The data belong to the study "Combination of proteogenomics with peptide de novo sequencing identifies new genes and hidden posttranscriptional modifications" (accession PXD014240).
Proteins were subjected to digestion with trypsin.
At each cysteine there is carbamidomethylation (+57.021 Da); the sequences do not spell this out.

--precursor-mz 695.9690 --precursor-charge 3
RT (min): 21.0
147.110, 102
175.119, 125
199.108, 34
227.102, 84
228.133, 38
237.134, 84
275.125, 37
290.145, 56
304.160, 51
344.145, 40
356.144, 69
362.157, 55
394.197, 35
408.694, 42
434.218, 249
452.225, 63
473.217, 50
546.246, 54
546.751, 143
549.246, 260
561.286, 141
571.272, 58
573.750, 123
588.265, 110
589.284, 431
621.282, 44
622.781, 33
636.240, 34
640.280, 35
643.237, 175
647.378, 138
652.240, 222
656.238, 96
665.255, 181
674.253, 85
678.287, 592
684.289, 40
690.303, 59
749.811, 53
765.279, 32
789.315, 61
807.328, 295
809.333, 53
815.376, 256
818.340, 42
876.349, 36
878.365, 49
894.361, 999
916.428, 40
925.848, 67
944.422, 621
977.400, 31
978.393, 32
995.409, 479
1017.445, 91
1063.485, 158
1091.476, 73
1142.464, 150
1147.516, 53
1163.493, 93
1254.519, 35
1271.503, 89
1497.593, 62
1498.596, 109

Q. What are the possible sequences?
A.
* GGLSHHPEEFTSEEDCVR, 99%

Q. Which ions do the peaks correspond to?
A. 175.119 = y1 | 199.108 = int(PE-CO) | 227.102 = int(PE) | 228.133 = b3 | 275.125 = y4 2+ | 344.145 = int(SHH-H2O) | 356.144 = int(PEE) | 362.157 = int(SHH) | 434.218 = y3 | 452.225 = b5 | 546.246 = b10 2+ | 549.246 = y4 | 561.286 = a6 | 571.272 = b6-H2O | 589.284 = b6 | 640.280 = b12 2+ | 678.287 = y5 | 690.303 = prec-NH3 3+ | 789.315 = y6-H2O | 807.328 = y6 | 809.333 = y13-NH3 2+ | 815.376 = b8 | 876.349 = y7-H2O | 894.361 = y7 | 916.428 = a9 | 944.422 = b9 | 977.400 = y8-H2O | 978.393 = y8-NH3 | 995.409 = y8 | 1091.476 = b10 | 1142.464 = y9 | 1271.503 = y10 | 1497.593 = y12 | 1498.596 = y12 isotope

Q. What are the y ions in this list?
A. y1, y3, y4, y5, y6, y7, y8, y9, y10 and y12.

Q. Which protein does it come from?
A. SET domain-containing protein (SMACR_04556, A0A8S8ZP39), residues 453 to 470.

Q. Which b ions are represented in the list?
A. b3, b5, b6, b8, b9, b10 and b12.

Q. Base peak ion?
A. The ion y7 accounts for m/z 894.361: the last 7 residues (SEEDCVR), charge 1+.